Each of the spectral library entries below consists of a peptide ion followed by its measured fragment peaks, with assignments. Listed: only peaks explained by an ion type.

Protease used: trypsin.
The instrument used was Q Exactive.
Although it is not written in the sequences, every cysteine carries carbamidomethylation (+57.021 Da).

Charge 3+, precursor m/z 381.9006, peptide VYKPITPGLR
mz[442.277] = 1000 "y4+"
mz[753.463] = 346 "y7+"
mz[86.097] = 211 "Imm-L/I"
mz[136.076] = 211 "Imm-Y"
mz[345.225] = 196 "y3+"
mz[84.081] = 180 "Imm-K-NH3"
mz[175.119] = 152 "y1+"
mz[183.150] = 134 "int(PI-CO)"
mz[235.144] = 122 "a2+"
mz[425.251] = 103 "y4-NH3+"
mz[543.326] = 85 "y5+"
mz[312.192] = 63 "int(PIT)"
mz[292.166] = 58 "int(YK)"
mz[155.082] = 49 "int(PG)"
mz[211.144] = 47 "int(PI)"
mz[735.449] = 46 "y7-H2O+"
mz[440.287] = 42 "int(KPIT)"
mz[268.166] = 38 "int(PGL)"
mz[158.092] = 31 "y1-NH3+"
mz[339.239] = 27 "int(KPI)"
mz[294.181] = 27 "int(PIT-H2O)"
mz[127.087] = 23 "int(PG-CO)"
mz[656.410] = 23 "y6+"
Estimated probability: 99%

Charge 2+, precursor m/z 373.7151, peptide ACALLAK
mz[86.097] = 1000 "Imm-L/I"
mz[201.123] = 526 "y2-NH3+"
mz[515.356] = 479 "y5+"
mz[147.113] = 381 "y1+"
mz[218.150] = 347 "y2+"
mz[84.081] = 327 "Imm-K-NH3"
mz[129.102] = 260 "y1-H2O+"
mz[331.234] = 238 "y3+"
mz[298.213] = 217 "int(ALL)"
mz[345.159] = 215 "int(CAL)"
mz[232.075] = 209 "b2+"
mz[185.129] = 184 "int(AL)"
mz[204.080] = 165 "a2+"
mz[130.086] = 162 "y1-NH3+"
mz[675.385] = 158 "y6+"
mz[444.320] = 136 "y4+"
mz[200.139] = 91 "y2-H2O+"
mz[157.134] = 83 "int(AL-CO)"
mz[338.197] = 65 "y6++"
mz[133.043] = 62 "Imm-C(cam)"
mz[303.113] = 56 "b3+"
Estimated probability: 99%

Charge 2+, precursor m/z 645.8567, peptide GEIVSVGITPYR
mz[892.487] = 1000 "y8+"
mz[706.388] = 839 "y6+"
mz[991.557] = 370 "y9+"
mz[805.457] = 291 "y7+"
mz[300.156] = 252 "b3+"
mz[187.072] = 192 "b2+"
mz[536.283] = 154 "y4+"
mz[418.209] = 140 "y3-NH3+"
mz[175.119] = 137 "y1+"
mz[435.235] = 125 "y3+"
mz[649.367] = 106 "y5+"
mz[272.160] = 71 "a3+"
mz[185.165] = 62 "int(IV-CO)"
mz[136.076] = 51 "Imm-Y"
mz[159.077] = 48 "a2+"
mz[1104.644] = 48 "y10+"
mz[243.134] = 42 "int(EI)"
mz[213.160] = 38 "int(IV)"
mz[468.246] = 38 "b5-H2O+"
mz[519.256] = 37 "y4-NH3+"
mz[874.475] = 31 "y8-H2O+"
mz[171.113] = 28 "int(GI)"
Estimated probability: 99%